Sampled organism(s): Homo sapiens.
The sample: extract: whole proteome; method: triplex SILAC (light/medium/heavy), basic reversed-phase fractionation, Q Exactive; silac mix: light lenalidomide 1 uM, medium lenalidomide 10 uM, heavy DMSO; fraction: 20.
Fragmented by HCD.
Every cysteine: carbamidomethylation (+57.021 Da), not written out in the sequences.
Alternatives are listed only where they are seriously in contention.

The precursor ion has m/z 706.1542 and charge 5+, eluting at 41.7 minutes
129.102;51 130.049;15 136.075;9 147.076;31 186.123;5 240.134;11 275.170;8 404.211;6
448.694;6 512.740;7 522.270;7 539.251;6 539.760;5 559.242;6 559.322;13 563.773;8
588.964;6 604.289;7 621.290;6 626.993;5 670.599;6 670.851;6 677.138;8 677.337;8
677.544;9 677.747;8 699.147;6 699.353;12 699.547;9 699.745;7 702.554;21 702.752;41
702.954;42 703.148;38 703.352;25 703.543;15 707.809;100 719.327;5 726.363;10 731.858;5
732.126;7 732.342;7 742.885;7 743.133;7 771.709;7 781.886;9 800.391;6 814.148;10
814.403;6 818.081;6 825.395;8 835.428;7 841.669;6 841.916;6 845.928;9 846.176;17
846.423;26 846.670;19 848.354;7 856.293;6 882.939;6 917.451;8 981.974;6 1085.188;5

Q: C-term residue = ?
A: Glutamine (Q).

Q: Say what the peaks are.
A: 147.076 y1 +Q | 275.170 y2 +K | 404.211 y3 +E | 604.289 y5 +AE | 719.327 y6 +D | 848.354 y7 +E | 539.251 y9^2 +TK | 732.342 y12^2 +KEE | 781.886 y13^2 +V | 825.395 y14^2 +S | 917.451 y16^2 +AL | 981.974 y17^2 +E | 677.337 y30^5 | 559.242 b6 | 448.694 b9^2 +HAE | 512.740 b10^2 +K | 726.363 b14^2 | 522.270 b15^3 +L | 882.939 b17^2 +EA | 588.964 b17^3 | 130.049 y1-NH3 | 702.554 prec-H2O^5 | 702.752 prec-NH3^5 | 702.954 prec-NH3^5 isotope | 703.148 prec-NH3^5 2nd isotope | 703.352 prec-NH3^5 3rd isotope

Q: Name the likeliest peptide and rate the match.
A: GSGKNDHAEKVAEKLEALSVKEETKEDAEEKQ
Probability correct: 99%